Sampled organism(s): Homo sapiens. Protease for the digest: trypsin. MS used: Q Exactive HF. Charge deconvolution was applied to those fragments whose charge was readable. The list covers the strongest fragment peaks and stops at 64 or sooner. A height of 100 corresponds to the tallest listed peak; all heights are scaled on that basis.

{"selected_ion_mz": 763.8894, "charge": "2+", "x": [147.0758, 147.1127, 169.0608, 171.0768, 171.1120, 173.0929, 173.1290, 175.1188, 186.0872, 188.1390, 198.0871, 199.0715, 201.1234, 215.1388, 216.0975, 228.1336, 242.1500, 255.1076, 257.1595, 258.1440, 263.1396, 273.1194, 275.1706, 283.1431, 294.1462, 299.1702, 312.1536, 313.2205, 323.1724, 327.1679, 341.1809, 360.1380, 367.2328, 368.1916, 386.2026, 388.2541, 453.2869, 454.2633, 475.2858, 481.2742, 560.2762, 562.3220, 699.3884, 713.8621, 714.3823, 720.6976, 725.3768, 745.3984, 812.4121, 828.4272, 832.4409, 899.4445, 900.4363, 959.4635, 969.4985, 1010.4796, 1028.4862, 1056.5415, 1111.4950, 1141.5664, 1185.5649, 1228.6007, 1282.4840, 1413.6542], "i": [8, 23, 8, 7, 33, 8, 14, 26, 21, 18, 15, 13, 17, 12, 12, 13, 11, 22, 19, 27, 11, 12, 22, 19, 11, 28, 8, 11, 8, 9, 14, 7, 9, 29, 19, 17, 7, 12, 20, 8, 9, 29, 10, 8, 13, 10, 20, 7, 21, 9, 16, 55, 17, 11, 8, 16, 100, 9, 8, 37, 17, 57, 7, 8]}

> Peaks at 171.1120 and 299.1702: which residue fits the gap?
The observed gap, 128.0582, agrees with the residue mass of glutamine (Q), 128.0586.

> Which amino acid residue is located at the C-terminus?
Lysine, symbol K.

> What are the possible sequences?
LGQSIESSYSSIQK, 99%

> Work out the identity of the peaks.
147.11 is y1, 171.11 is b2, 173.13 is int SI-CO, 186.09 is int GQ, 198.09 is int QS-H2O, 201.12 is int SI, 216.10 is int QS, 242.15 is int IQ, 255.11 is int GQS-H2O, 257.16 is y2-H2O, 258.14 is y2-NH3, 273.12 is int GQS, 275.17 is y2, 299.17 is b3, 368.19 is b4-H2O, 386.20 is b4, 388.25 is y3, 475.29 is y4, 481.27 is b5-H2O, 562.32 is y5, 725.38 is y6, 812.41 is y7, 899.44 is y8, 1010.48 is y9-H2O, 1028.49 is y9, 1141.57 is y10, 1228.60 is y11

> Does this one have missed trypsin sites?
None present.

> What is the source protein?
Anaphase-promoting complex subunit 4 (ANAPC4, Q9UJX5), residues 333 to 346.